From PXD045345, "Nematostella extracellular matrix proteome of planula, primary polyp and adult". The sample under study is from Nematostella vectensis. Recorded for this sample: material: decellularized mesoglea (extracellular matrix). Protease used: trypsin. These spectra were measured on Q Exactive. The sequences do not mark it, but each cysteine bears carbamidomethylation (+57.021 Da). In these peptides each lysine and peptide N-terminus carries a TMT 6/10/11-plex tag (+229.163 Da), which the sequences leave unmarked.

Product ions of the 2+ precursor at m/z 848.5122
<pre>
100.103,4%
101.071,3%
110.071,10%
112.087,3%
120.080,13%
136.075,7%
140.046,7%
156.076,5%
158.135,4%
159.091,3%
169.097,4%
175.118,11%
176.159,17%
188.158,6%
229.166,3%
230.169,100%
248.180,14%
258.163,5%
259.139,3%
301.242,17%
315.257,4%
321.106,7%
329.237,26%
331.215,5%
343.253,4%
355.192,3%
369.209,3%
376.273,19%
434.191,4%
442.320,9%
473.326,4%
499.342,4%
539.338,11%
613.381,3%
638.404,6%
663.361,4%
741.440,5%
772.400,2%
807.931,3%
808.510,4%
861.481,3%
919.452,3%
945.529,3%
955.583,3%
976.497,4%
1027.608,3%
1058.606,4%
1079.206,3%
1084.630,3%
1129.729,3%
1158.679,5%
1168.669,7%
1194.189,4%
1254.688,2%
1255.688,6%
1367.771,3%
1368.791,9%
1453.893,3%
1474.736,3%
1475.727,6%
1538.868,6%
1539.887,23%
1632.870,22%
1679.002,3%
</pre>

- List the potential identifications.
  VIGNGAFGLVYK, probability 99%

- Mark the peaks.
  imm. F 120.080
imm. Y 136.075
tag ion 230.169
a1 301.242
b1 329.237
y1 376.273
b2 442.320
b3 499.342
y2 539.338
b4 613.381
y3 638.404
b6 741.440
y5 808.510
b8 945.529
y6 955.583
b9 1058.606
y10 1254.688
y11 1367.771

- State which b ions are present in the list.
  b1, b2, b3, b4, b6, b8 and b9.

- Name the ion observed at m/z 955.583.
  m/z: 955.583 | Ion: y6 | Description: the last 6 residues (FGLVYK), charge 1+

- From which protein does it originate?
  Protein kinase domain-containing protein (NEMVEDRAFT_v1g134557, A7SVX1), residues 17 to 28; the same sequence is also encoded elsewhere (other genes: 1).